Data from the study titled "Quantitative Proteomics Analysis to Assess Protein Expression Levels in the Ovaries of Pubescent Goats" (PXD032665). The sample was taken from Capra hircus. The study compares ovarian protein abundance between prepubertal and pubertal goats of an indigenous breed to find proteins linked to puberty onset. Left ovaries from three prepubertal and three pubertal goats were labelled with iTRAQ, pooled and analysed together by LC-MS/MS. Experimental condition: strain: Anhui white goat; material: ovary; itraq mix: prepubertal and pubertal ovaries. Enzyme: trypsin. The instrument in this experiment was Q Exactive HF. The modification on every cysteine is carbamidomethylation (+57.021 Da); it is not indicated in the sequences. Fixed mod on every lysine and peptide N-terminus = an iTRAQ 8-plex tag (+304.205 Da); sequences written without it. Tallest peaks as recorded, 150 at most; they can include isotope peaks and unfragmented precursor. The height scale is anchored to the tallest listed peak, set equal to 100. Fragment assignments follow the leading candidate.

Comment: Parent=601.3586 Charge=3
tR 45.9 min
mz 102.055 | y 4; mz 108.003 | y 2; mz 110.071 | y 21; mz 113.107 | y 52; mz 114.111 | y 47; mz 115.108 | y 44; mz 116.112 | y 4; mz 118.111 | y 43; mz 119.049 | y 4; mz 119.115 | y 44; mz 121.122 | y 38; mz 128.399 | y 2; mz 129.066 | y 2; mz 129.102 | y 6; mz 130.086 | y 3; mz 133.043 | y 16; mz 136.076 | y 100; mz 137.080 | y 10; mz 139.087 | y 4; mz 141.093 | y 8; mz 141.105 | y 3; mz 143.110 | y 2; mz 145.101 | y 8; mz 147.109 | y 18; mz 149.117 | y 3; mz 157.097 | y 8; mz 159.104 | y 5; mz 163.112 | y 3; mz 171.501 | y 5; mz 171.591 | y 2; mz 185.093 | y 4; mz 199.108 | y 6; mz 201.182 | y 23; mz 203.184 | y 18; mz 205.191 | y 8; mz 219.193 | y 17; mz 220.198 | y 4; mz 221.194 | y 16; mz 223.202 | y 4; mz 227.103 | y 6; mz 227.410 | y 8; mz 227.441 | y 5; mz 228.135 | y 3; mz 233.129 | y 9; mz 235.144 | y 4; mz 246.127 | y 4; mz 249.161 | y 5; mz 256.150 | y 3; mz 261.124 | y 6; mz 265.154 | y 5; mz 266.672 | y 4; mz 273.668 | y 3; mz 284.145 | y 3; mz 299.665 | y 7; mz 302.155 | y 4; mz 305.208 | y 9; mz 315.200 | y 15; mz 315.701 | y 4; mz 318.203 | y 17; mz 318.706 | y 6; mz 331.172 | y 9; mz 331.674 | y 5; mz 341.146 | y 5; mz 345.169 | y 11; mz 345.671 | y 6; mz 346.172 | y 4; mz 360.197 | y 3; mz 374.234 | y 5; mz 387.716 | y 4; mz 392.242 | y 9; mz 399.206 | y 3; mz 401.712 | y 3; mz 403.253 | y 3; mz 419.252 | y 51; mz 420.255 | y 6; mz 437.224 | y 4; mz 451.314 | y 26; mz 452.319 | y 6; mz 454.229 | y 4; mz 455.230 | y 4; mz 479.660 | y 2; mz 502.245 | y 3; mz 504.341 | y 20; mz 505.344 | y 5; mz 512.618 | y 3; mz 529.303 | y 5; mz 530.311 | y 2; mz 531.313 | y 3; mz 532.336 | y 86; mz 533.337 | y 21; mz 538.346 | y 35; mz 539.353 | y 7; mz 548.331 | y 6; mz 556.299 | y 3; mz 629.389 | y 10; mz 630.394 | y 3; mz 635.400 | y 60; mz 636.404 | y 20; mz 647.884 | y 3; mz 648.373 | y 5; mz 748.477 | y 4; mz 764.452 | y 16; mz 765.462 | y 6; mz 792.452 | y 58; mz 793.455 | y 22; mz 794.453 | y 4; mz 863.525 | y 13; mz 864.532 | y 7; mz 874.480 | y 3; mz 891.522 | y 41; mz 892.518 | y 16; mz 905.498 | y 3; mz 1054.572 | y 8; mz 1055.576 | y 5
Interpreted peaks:
y1+ +K: 451.314
y2+ +S: 538.346
y3+ +P: 635.400
y3++: 318.203
y4+ +I: 748.477
b1+ +N: 419.252
b2+ +L: 532.336
b3+ +P: 629.389
b4+ +Y: 792.452
b5+ +V: 891.522
b6+ +Y: 1054.572
b5-NH3+: 874.480
a2+: 504.341
a4+: 764.452
a5+: 863.525
int. PY: 261.124
imm(Y): 136.076
cleaved tag: 305.208
reporter ion: 113.107
reporter ion: 114.111
reporter ion: 115.108
reporter ion: 116.112
reporter ion: 118.111
reporter ion: 119.115
reporter ion: 121.122
imm(Y) isotope: 137.080
y3++ isotope: 318.706
b1+ isotope: 420.255
y1+ isotope: 452.319
a2+ isotope: 505.344
b2+ isotope: 533.337
y2+ isotope: 539.353
b3+ isotope: 630.394
y3+ isotope: 636.404
a4+ isotope: 765.462
b4+ isotope: 793.455
b4+ 2nd isotope: 794.453
a5+ isotope: 864.532
b5+ isotope: 892.518
b6+ isotope: 1055.576
Best match: NLPYVYIPSK
Confidence: 99%
Mods: only the fixed ones
Mass error: -3.3 ppm
Explained intensity: 69%
Backbone bonds with an ion: 9 of 9
Neutral mass: 1801.054 Da
Order taken from the database: none